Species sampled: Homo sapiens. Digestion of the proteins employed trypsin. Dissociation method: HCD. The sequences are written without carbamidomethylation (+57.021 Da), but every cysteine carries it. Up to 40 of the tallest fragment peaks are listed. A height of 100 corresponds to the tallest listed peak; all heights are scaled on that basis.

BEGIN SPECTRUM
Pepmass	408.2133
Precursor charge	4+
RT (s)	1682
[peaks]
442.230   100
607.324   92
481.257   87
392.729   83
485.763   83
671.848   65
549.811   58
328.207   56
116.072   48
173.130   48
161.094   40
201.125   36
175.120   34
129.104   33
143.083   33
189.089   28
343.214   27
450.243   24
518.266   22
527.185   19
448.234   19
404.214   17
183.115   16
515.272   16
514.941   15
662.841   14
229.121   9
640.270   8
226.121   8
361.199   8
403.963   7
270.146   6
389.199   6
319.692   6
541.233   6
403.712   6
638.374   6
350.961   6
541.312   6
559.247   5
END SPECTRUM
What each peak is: 175.120 -> y1 +R | 328.207 -> y5 2+ | 392.729 -> y6 2+ +E | 450.243 -> y7 2+ +D | 485.763 -> y8 2+ +A | 549.811 -> y9 2+ +K | 607.324 -> y10 2+ +D | 671.848 -> y11 2+ +E | 448.234 -> y11 3+ | 481.257 -> y12 3+ +V | 514.941 -> y13 3+ +T | 189.089 -> b2 +ST | 638.374 -> y5-NH3 | 319.692 -> y5-NH3 2+ | 662.841 -> y11-H2O 2+ | 270.146 -> b3-H2O | 161.094 -> a2 | 403.712 -> precursor-H2O 4+ | 173.130 -> int TV-CO | 183.115 -> int TV-H2O | 201.125 -> int TV | 229.121 -> int VE | 403.963 -> precursor-H2O 4+ isotope | 515.272 -> y13 3+ isotope
Likeliest peptide: STVEDKADEPIRNR
P(correct): 99%
Modified residues: none; Formula: C66H112N22O26; Theoretical neutral mass: 1628.8118 Da; Precursor error: +7.5 ppm; Bond coverage: 10 of 13; Organism: Homo sapiens; Order taken from the database: P10-N13